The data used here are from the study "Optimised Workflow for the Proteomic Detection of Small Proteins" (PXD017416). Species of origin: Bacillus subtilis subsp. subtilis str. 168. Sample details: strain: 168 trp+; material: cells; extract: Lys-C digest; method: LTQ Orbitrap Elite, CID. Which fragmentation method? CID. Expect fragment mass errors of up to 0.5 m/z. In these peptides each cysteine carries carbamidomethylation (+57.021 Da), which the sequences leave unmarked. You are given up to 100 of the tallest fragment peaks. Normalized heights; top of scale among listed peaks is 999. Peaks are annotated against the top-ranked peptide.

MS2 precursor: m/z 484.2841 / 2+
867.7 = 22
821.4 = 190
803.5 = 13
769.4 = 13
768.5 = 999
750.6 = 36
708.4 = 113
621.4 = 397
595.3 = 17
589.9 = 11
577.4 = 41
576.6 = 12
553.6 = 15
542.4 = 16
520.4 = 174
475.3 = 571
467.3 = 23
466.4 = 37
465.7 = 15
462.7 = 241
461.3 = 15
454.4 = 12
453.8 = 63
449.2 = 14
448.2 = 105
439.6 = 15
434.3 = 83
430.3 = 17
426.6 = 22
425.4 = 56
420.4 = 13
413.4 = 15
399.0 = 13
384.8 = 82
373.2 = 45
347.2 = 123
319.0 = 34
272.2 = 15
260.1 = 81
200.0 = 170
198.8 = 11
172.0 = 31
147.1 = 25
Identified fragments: 147.1 (y1+ +K); 260.1 (y2+ +I); 373.2 (y3+ +I); 520.4 (y4+ +F); 621.4 (y5+ +T); 768.5 (y6+ +F); 384.8 (y6++); 867.7 (y7+ +V); 434.3 (y7++); 200.0 (b2+ +[+43.0058]-GV); 347.2 (b3+ +F); 448.2 (b4+ +T); 708.4 (b6+ +FI); 821.4 (b7+ +I); 750.6 (y6-H2O+); 425.4 (y7-H2O++); 577.4 (b5-H2O+); 172.0 (a2+); 319.0 (a3+); 475.3 (p-H2O++); 449.2 (b4+ M+1); 769.4 (y6+ M+1)
Possible peptides:
- [+43.0058]-GVFTFIIK	fairly confident, 85%
Modified residues: carbamylation on the N-terminus
Precursor error: -0.2 ppm
Bond coverage: 7 of 7
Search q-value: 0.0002
Protein match: Uncharacterized Nudix hydrolase YvcI (yvcI, O06972)
Position in protein: 65-72
Observed mass: 966.554 Da
Order taken from the database: none